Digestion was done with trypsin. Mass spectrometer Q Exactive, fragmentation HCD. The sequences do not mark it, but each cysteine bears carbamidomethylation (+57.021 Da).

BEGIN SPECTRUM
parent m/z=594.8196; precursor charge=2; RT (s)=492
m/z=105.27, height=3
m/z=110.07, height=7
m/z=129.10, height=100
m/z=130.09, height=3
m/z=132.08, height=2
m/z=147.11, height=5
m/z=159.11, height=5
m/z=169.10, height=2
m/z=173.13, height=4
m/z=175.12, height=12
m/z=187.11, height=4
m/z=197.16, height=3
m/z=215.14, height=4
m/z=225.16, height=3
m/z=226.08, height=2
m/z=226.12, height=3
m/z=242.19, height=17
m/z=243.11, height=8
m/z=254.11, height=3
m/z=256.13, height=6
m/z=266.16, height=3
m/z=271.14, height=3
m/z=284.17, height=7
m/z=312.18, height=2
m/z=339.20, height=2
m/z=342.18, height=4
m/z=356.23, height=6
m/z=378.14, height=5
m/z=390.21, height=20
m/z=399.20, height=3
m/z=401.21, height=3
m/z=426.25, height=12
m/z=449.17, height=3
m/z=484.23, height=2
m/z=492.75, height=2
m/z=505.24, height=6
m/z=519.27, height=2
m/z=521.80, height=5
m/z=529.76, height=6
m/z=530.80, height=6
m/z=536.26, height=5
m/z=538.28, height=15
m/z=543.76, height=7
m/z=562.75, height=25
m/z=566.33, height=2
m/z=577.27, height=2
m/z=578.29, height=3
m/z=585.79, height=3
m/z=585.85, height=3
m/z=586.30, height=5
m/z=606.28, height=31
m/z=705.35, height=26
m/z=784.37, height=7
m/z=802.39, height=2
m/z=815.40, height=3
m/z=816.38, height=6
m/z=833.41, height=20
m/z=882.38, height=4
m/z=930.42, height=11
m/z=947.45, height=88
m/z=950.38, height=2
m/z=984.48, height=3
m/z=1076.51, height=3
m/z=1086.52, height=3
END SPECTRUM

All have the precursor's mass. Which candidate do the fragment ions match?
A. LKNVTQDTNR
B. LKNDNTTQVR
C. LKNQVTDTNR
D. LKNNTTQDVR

LKNQVTDTNR, option C. b and y ion matches: 8 for A, 6 for B, 10 for C and 6 for D.

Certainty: 99%
Ion assignments:
175.12  y1+
225.16  b2-NH3+
242.19  b2+
243.11  internal NQ
339.20  b3-NH3+
342.18  internal NQV
356.23  b3+
390.21  y3+
505.24  y4+
529.76  y9-NH3++
538.28  y9++
566.33  b5-NH3+
606.28  y5+
705.35  y6+
815.40  y7-H2O+
816.38  y7-NH3+
833.41  y7+
930.42  y8-NH3+
947.45  y8+